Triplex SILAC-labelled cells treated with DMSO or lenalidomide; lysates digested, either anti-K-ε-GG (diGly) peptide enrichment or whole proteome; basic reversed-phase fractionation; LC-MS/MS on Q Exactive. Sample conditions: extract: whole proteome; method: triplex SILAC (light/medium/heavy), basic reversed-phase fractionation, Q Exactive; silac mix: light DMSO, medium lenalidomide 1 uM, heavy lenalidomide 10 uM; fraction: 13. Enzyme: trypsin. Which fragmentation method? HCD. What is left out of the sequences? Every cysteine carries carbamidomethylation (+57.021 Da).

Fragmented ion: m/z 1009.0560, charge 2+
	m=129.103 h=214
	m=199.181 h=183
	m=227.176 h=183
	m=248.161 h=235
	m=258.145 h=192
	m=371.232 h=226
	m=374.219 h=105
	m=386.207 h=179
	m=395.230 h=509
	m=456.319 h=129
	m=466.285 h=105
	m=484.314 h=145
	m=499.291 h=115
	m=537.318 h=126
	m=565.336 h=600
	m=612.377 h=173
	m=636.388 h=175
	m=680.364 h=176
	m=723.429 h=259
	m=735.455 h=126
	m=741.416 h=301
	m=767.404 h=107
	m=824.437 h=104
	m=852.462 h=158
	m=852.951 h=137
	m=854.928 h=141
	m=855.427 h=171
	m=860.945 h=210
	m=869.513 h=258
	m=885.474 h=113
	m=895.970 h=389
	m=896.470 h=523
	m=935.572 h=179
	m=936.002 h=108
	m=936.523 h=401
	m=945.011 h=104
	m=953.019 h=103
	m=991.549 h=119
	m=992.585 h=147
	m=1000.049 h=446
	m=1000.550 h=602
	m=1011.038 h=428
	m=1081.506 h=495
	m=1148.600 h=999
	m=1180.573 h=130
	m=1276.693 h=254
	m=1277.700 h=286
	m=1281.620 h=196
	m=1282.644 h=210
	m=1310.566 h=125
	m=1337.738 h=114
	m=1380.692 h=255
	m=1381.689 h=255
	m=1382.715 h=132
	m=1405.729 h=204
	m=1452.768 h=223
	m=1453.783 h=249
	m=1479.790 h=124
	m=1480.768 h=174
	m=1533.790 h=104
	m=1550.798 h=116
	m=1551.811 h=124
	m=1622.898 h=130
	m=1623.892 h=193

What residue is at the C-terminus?
Lysine, i.e. K.

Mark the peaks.
y2 = 248.161, y3 = 395.230, y5 = 565.336, y6 = 680.364, y8 = 936.523, y10 = 1148.600, y11 = 1276.693, y12 = 1405.729, y13 = 1533.790, y13^2 = 767.404, y15^2 = 852.462, y16^2 = 895.970, b2 = 227.176, b4 = 371.232, b5 = 484.314, b6 = 612.377, b7 = 741.416, b8 = 869.513, b12 = 1337.738, b13 = 1452.768, b16^2 = 885.474, b17^2 = 936.002, y1-H2O = 129.103, a2 = 199.181, a5 = 456.319, precursor-H2O^2 = 1000.049, precursor-NH3^2 = 1000.550, internal EK = 258.145, internal QEK = 386.207, internal LQEK = 499.291, y16^2+i = 896.470, y11+i = 1277.700, b13+i = 1453.783

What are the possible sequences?
LLSGLQEKPDQKDGIFTK
ID confidence: 0.99
Could also be: none close

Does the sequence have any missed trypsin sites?
1 found, after K12.

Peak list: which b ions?
b2, b4, b5, b6, b7, b8, b12, b13, b16 and b17.

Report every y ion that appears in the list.
y2, y3, y5, y6, y8, y10, y11, y12, y13, y15 and y16.